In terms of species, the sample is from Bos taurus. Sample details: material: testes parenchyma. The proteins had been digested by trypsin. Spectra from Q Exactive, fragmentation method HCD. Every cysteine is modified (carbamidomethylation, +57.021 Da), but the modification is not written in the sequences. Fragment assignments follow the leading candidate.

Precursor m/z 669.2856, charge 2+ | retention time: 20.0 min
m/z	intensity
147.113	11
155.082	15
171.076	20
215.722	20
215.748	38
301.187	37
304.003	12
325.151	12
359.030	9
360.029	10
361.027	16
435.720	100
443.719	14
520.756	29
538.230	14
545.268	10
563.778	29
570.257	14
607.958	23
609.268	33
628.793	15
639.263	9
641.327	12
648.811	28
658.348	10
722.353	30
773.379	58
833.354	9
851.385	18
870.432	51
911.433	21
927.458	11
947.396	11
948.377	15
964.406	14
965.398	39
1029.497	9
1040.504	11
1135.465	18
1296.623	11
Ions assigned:
| m/z | ion |
|---|---|
| 538.230 | y4 |
| 609.268 | y5 |
| 722.353 | y6 |
| 851.385 | y7 |
| 545.268 | y5-CH4SO |
| 658.348 | y6-CH4SO |
| 1029.497 | y9-CH4SO |
Candidate peptides:
  EDNQEIASM[Oxidation]ER - 90%
Chemical formula: C51H84N16O24S
Calculated mass: 1336.5565 Da
Precursor mass error: +0.1 ppm
Intensity explained: 14%
Backbone bonds with an ion: 4 of 10
Source protein: Intraflagellar transport 74 (IFT74, A0AAA9TKX2)
Protein's organism: Bos taurus
Neutral mass: 1336.557 Da
Order not fixed by the main ion series: E1-Q4, S8-R11